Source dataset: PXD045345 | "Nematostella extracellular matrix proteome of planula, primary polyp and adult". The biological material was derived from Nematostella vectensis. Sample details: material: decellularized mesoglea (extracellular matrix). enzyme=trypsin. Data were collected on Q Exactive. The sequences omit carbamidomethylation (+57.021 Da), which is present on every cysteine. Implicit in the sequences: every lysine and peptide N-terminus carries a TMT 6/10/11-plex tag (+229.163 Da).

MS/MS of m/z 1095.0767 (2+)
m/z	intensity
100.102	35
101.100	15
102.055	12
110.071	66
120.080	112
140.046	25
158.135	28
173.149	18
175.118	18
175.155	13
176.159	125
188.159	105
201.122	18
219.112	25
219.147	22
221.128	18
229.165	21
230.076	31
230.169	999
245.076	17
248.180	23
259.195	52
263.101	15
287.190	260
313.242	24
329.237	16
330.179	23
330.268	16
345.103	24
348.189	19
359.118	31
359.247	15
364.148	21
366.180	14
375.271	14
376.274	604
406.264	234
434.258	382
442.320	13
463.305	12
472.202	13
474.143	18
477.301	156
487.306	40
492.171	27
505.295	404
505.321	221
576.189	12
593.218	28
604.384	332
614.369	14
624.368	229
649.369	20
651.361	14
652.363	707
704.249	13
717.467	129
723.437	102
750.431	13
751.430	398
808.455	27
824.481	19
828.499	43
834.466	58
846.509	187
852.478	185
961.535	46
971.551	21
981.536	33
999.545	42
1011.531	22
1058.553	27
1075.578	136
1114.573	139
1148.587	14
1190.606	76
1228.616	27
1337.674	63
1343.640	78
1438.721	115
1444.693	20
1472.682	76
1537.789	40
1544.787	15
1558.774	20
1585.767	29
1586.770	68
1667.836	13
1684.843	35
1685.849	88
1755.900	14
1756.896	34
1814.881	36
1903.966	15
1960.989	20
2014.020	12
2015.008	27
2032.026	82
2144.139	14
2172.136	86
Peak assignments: immonium E = 102.055, immonium F = 120.080, int(VT) = 201.122, int(FA) = 219.112, int(DN) = 230.076, whole tag = 230.169, int(DE) = 245.076, a(1) = 259.195, int(FD) = 263.101, b(1) = 287.190, int(FVT-H2O) = 330.179, int(DND) = 345.103, int(FVT) = 348.189, int(NDE) = 359.118, y(1)-NH3 = 359.247, int(TFD) = 364.148, int(FAF) = 366.180, y(1) = 376.274, a(2) = 406.264, b(2) = 434.258, int(NDEI) = 472.202, int(DNDE) = 474.143, a(3) = 477.301, y(2)-H2O = 487.306, int(FDND) = 492.171, b(3) = 505.295, y(2) = 505.321, y(3) = 604.384, a(4) = 624.368, b(4) = 652.363, y(4) = 717.467, a(5) = 723.437, b(5) = 751.430, a(6) = 824.481, y(5)-H2O = 828.499, b(6)-H2O = 834.466, y(5) = 846.509, b(6) = 852.478, y(6) = 961.535, a(7) = 971.551, b(7)-H2O = 981.536, b(7) = 999.545, y(7)-NH3 = 1058.553, y(7) = 1075.578, b(8) = 1114.573, y(8) = 1190.606, b(9) = 1228.616, y(9) = 1337.674, b(10) = 1343.640, y(10) = 1438.721, a(11) = 1444.693, b(11) = 1472.682, y(11) = 1537.789, b(12) = 1585.767, b(13) = 1684.843, y(13) = 1755.900
Match: GFAFVTFDNDEIVEK
Assignment confidence: 99%
PTMs: only the fixed ones | Formula: C96[13C]8H155N19[15N]2O30 | Monoisotopic mass: 2188.1458 Da | Error: -3.2 ppm | Intensity explained: 84% | Cleavages seen: 14 of 14 | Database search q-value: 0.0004 | Protein match: RRM domain-containing protein (NEMVEDRAFT_v1g35532, A7RG33) | Position in protein: 138-152 | Organism: Nematostella vectensis | Residues whose order the peaks leave open: none